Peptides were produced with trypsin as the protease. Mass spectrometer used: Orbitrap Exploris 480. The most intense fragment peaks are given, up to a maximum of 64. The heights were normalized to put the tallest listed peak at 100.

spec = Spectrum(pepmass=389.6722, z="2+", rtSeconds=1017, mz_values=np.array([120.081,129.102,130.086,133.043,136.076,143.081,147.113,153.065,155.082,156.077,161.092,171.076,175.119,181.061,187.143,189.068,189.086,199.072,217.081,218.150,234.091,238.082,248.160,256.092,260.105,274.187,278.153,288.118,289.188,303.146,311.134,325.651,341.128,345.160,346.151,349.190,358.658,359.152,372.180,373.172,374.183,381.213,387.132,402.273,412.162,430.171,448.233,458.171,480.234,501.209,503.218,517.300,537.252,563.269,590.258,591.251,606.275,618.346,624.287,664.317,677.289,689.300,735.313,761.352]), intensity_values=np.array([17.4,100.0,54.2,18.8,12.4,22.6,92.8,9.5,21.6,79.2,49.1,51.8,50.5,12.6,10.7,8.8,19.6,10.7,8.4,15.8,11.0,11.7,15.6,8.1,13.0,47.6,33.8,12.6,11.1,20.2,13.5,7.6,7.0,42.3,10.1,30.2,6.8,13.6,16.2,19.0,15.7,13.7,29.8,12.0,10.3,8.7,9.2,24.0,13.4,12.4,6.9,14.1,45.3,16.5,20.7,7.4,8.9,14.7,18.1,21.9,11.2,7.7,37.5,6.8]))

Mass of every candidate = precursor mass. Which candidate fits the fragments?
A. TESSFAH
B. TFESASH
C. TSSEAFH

It's C: TSSEAFH. Count the b and y ions that match: 3 for A, 2 for B and 7 for C.

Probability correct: 99%
Marked peaks: {"120.081": "Imm-F", "156.077": "y_1", "161.092": "a_2", "171.076": "b_2-H2O", "189.086": "b_2", "288.118": "internal-SEA", "303.146": "y_2", "374.183": "y_3", "503.218": "y_4", "590.258": "y_5", "677.289": "y_6"}